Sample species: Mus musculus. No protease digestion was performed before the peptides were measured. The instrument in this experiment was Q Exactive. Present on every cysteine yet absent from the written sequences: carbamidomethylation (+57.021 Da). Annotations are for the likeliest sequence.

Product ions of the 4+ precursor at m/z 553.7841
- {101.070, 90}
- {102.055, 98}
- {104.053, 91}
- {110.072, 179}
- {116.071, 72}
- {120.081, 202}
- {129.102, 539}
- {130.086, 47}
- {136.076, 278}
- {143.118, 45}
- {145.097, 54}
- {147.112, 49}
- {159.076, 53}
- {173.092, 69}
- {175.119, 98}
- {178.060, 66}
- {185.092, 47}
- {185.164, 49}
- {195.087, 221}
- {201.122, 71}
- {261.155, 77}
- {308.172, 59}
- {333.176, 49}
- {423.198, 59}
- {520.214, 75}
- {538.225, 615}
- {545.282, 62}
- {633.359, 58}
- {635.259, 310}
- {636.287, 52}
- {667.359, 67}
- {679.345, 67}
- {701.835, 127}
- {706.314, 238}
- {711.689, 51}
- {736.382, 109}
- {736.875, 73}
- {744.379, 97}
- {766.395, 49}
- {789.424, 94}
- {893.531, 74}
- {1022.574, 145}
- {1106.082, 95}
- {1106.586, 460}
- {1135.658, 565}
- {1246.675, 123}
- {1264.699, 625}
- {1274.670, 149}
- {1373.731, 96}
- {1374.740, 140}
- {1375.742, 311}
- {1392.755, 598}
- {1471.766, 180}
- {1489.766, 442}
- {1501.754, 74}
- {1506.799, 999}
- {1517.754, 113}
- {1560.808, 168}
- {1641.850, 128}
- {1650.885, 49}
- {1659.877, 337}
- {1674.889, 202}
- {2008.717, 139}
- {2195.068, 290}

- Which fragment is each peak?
  imm. Q (101.07), imm. E (102.06), imm. H (110.07), imm. Y (136.08), y1 (175.12), b2 (195.09), b3 (308.17), b4 (423.20), b5-H2O (520.21), b5 (538.23), b7 (706.31), y13(2+) (789.42), y7 (893.53), y8 (1022.57), y9 (1135.66), y10 (1264.70), y11-H2O (1374.74), y11-NH3 (1375.74), y11 (1392.76), y12-NH3 (1489.77), y12 (1506.80), y13-NH3 (1560.81), y14 (1674.89)

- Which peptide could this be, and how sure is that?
  GHLDDPANQEIERGKTYLR [0.99]

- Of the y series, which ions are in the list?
  y1, y7, y8, y9, y10, y11, y12, y13 and y14.